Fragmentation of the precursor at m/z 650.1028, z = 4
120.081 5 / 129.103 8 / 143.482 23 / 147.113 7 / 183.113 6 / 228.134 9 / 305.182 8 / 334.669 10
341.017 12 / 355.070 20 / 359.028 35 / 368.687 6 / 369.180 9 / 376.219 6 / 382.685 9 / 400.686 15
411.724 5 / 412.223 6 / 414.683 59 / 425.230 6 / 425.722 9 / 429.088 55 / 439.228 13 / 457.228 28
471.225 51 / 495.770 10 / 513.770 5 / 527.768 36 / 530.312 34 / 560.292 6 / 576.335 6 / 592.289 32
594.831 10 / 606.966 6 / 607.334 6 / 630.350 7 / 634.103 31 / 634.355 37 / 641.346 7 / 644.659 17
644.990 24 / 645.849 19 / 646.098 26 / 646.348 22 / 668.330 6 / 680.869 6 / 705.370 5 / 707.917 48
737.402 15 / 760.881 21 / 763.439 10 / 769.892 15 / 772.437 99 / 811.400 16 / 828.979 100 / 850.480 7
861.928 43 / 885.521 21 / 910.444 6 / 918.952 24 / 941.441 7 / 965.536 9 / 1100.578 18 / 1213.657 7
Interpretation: HRM(+15.99)INC(+57.02)LLELLELRVDTVAGTK [0.99]
Modifications: oxidation on M3 and carbamidomethylation on C6; Precursor error: -0.3 ppm; Share of listed intensity explained: 60%; Bond coverage: 11 of 21; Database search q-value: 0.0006; Precursor neutral mass: 2596.382 Da
Fragment assignments: [(129.103, "y1-H2O"), (147.113, "y1"), (228.134, "internal IN"), (305.182, "y3"), (334.669, "b5(2+)"), (376.219, "y4"), (414.683, "b6(2+)"), (471.225, "b7(2+)"), (527.768, "b8(2+)"), (530.312, "y10(2+)"), (576.335, "y6"), (592.289, "b9(2+)"), (594.831, "y11(2+)"), (634.103, "parent-CH4SO(4+)"), (634.355, "parent-CH4SO(4+) 13C"), (645.849, "parent-NH3(4+)"), (646.098, "parent-NH3(4+) 13C"), (646.348, "parent-NH3(4+) 13C2"), (668.330, "b5"), (705.370, "b11(2+)"), (707.917, "y13(2+)"), (760.881, "b12-H2O(2+)"), (763.439, "y14-H2O(2+)"), (769.892, "b12(2+)"), (772.437, "y14(2+)"), (828.979, "y15(2+)"), (885.521, "y16(2+)"), (941.441, "b7"), (965.536, "y17(2+)")]

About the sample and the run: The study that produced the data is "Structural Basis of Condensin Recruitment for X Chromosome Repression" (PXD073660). Sample source (organism): Caenorhabditis elegans. Sample conditions: treatment: BS3 cross-linking; dose: 0.5 mM BS3; extract: in-gel trypsin digest of cross-linked bands. Peptides were produced with trypsin as the protease. Instrument used: Orbitrap Ascend.